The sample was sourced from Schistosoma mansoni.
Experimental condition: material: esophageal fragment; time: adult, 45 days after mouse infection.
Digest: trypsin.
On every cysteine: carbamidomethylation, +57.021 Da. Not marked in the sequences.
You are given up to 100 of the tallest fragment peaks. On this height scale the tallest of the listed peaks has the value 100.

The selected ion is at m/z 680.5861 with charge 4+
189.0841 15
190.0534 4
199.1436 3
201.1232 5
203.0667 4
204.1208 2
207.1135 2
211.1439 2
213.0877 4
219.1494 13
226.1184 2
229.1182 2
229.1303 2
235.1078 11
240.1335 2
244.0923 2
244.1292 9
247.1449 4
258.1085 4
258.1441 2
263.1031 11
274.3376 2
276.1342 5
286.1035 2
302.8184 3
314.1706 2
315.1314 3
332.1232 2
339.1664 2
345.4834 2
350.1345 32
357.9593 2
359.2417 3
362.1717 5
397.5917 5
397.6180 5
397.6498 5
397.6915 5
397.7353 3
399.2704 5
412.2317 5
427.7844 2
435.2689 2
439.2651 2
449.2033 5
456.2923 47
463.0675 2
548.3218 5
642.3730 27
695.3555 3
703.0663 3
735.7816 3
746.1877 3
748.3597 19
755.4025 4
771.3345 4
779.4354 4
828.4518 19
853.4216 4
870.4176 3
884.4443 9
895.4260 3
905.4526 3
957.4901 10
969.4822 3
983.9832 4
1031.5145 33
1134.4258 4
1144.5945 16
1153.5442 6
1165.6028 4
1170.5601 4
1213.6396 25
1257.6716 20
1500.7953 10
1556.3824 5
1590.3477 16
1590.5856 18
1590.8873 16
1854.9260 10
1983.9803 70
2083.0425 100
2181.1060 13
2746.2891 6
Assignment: STSDFVVESWRPDKQEWWPIAR, secure, 99%
Mods: none
Elemental formula: C125H179N33O36
Intensity explained: 59%
Bonds covered: 11 of 21
Organism: Schistosoma mansoni
Observed mass: 2718.315 Da
Order taken from the database: S1-T2, S3-V6, W10-D13, K14-Q15, I20-R22
Labelled peaks:
189.0841: b2
199.1436: internal-VV
201.1232: internal-VE-CO
203.0667: internal-SD
211.1439: internal-PI
213.0877: internal-PD
219.1494: internal-FV-CO
229.1182: internal-VE
229.1303: y2-NH3
235.1078: internal-DF-CO
244.1292: internal-DK
247.1449: internal-FV
258.1085: b3-H2O
263.1031: internal-DF
332.1232: internal-SDF-H2O
350.1345: internal-SDF
359.2417: y3
362.1717: internal-DFV
439.2651: y4-NH3
449.2033: internal-SDFV
456.2923: y4
642.3730: y5
828.4518: y6
884.4443: y13^2
957.4901: y7
983.9832: y15-NH3^2
1213.6396: y9
1854.9260: y14
1983.9803: y15
2083.0425: y16
Likely co-fragmented peptide: LAENISGVILFEETLHQK (3+), giving b3 314.1706, y3 412.2317, y6 755.4025, y8 1031.5145, y9 1144.5945, y10 1257.6716, y13 1500.7953